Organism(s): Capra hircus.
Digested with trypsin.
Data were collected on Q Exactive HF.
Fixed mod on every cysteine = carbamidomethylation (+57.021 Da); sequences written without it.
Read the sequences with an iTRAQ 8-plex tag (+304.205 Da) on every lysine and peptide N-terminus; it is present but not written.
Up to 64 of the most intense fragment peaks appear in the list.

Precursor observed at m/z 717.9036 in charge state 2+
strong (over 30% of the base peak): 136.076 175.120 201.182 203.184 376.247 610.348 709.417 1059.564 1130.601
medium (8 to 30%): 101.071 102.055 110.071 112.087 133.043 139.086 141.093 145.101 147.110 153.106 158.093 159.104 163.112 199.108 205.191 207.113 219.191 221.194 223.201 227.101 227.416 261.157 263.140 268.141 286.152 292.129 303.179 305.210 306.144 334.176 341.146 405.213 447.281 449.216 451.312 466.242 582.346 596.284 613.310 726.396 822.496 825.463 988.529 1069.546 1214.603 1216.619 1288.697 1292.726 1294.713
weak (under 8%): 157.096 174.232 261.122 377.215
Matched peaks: 175.120 (y(1) +R); 303.179 (y(2) +Q); 466.242 (y(3) +Y); 613.310 (y(4) +F); 726.396 (y(5) +L); 825.463 (y(6) +V); 988.529 (y(7) +Y); 1059.564 (y(8) +A); 376.247 (b(1) +A); 447.281 (b(2) +A); 610.348 (b(3) +Y); 709.417 (b(4) +V); 822.496 (b(5) +L); 158.093 (y(1)-NH3); 286.152 (y(2)-NH3); 449.216 (y(3)-NH3); 596.284 (y(4)-NH3); 582.346 (a(3)); 334.176 (int(AYV)); 101.071 (imm Q); 112.087 (imm R-NH3); 136.076 (imm Y); 305.210 (intact tag)
Possible sequences:
* AAYVLFYQR (confidence 0.99)
Mods: only the fixed ones
Theoretical neutral mass: 1433.7974 Da
Matched intensity: 44%
Precursor neutral mass: 1433.793 Da
Order taken from the database: none